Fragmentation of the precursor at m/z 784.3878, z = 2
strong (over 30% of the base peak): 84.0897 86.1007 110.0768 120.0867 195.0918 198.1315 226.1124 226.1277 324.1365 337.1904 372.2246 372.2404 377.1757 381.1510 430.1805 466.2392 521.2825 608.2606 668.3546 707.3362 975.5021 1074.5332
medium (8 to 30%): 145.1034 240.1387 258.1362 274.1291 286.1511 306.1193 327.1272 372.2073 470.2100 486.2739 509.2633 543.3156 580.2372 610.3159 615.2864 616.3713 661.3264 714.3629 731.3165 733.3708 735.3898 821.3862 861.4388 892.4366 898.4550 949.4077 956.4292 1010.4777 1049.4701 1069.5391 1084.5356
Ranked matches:
  GEHGLNVFINDPQK, 0.99
Explained intensity: 31%
Interpreted peaks:
  258.1362 y2-NH3+
  306.1193 b3-H2O+
  324.1365 b3+
  327.1272 internal NDP
  372.2246 y3+
  381.1510 b4+
  470.2100 y4-NH3+
  608.2606 b6+
  707.3362 b7+
  714.3629 y6+
  861.4388 y7+
  1074.5332 y9+

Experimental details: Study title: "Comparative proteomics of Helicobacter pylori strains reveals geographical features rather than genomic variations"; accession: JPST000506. The study profiles the whole proteomes of 7 Helicobacter pylori strains by LC-MS/MS. It searches the data against a non-redundant tryptic peptide database built from 52 sequenced H. pylori genomes, so that strains without a sequenced genome can also be analysed. Strains are clustered by proteome profile and compared with genome-based clustering, and phosphorylation sites are identified. Conditions of this sample: organism: Helicobacter pylori. The peptides come from proteins digested with trypsin.